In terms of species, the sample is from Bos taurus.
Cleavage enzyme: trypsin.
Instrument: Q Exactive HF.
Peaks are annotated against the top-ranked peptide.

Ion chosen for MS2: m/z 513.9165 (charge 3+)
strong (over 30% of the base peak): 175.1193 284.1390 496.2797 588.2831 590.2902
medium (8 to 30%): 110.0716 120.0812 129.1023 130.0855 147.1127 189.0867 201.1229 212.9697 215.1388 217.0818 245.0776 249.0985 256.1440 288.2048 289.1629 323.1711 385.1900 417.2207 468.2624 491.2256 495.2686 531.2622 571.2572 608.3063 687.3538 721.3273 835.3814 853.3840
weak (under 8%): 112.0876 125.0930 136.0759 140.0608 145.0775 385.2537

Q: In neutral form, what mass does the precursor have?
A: A neutral mass of 1538.728 Da follows from (m/z − 1.00728) × 3.

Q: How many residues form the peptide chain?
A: 13 amino acid residues.

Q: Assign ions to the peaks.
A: y1 = 175.1193 | y2 = 289.1629 | y3 = 417.2207 | y4 = 531.2622 | y5 = 588.2831 | y6 = 687.3538 | b5 = 608.3063 | b7 = 853.3840 | y5-NH3 = 571.2572 | b4-H2O = 491.2256 | b5-H2O = 590.2902 | b6-H2O = 721.3273 | b7-H2O = 835.3814 | a2 = 215.1388 | imm. H = 110.0716 | imm. R-NH3 = 112.0876

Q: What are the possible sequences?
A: EIEHVMNVGNQNR
Confidence: confident

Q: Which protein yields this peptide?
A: Kinesin-like protein (KIF3B, F1N020), residues 189 to 201.

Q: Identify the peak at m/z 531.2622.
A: m/z 531.2622 represents y4, namely the last 4 residues (NQNR), charge 1+.

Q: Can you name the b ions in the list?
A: b5 and b7.

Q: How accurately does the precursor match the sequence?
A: Expected m/z 513.9159; deviation +1.1 ppm.